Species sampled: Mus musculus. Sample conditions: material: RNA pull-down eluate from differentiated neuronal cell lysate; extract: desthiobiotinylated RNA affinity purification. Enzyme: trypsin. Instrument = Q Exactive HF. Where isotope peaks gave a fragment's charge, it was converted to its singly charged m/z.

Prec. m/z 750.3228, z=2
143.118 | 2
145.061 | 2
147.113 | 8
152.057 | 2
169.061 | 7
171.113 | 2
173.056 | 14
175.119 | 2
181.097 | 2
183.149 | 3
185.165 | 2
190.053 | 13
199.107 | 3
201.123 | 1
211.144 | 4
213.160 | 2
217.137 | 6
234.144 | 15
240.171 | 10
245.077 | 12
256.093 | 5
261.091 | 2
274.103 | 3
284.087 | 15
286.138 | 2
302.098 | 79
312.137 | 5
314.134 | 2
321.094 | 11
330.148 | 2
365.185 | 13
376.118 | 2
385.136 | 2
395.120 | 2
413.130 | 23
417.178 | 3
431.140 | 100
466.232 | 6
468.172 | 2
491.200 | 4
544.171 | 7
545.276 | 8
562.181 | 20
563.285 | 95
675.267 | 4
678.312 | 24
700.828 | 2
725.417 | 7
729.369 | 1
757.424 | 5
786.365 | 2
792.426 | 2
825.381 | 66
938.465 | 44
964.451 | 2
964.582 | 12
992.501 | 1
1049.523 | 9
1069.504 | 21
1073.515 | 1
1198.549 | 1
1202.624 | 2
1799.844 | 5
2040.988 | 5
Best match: (ac)-SGDEMIFDPTMSK (prob. 99%)
Modifications: acetylation on the N-terminus
Chemical formula: C63H98N14O24S2
Explained intensity: 82%
Backbone bonds with an ion: 10 of 12
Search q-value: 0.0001
Source protein: Eukaryotic translation initiation factor 2 subunit 2 (Eif2s2, Q99L45)
Location: 2-14
Protein's organism: Mus musculus
Ions assigned: 145.061 is internal GD-CO; 147.113 is y1; 169.061 is b2-H2O; 171.113 is internal PT-CO; 173.056 is internal GD; 181.097 is internal PT-H2O; 199.107 is internal PT; 234.144 is y2; 245.077 is internal DE; 261.091 is internal EM; 274.103 is a3; 284.087 is b3-H2O; 302.098 is b3; 312.137 is internal PTM-H2O; 314.134 is internal DPT; 330.148 is internal PTM; 365.185 is y3; 376.118 is internal DEM; 413.130 is b4-H2O; 417.178 is internal PTMS; 431.140 is b4; 466.232 is y4; 544.171 is b5-H2O; 545.276 is y5-H2O; 562.181 is b5; 563.285 is y5; 675.267 is b6; 678.312 is y6; 825.381 is y7; 938.465 is y8; 1069.504 is y9; 1198.549 is y10